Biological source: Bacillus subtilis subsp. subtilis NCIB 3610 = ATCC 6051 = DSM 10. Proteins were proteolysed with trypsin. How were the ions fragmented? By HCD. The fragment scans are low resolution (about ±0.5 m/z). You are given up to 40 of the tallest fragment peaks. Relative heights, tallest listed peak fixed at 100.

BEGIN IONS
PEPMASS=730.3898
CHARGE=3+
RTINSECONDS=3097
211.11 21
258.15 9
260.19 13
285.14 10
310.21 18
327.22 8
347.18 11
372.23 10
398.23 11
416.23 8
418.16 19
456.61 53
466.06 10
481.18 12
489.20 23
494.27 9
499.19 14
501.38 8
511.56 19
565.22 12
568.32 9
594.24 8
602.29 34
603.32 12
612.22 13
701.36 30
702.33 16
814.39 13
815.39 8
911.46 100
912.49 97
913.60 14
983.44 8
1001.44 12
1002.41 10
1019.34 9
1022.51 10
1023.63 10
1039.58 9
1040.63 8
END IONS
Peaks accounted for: 347.18 y3; 418.16 y4; 489.20 y5; 602.29 y6; 701.36 y7; 814.39 y8; 911.46 y9; 456.61 y9^2+; 1039.58 y10; 416.23 b5; 1019.34 b12; 258.15 y2-18; 285.14 b4-18; 398.23 b5-18; 499.19 b6-18; 1001.44 b12-18; 501.38 b12-18^2+; 612.22 b7-18 or y12-18^2+; 1022.51 y10-17 or b22^2+; 603.32 y6 M+1; 702.33 y7 M+1; 815.39 y8 M+1
Call: ASGSLTISGSSAMQPLVLAAAEK, fairly confident, 90%
Explained intensity: 59% | Cleavages seen: 10 of 22 | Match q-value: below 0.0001 | Protein: Phosphate-binding protein PstS (pstS, P46338) | Protein positions: 42-64 | Organism: Bacillus subtilis | Measured neutral mass: 2188.148 Da | Order not shown by the fragments: A1-L5, T6-A12, A21-K23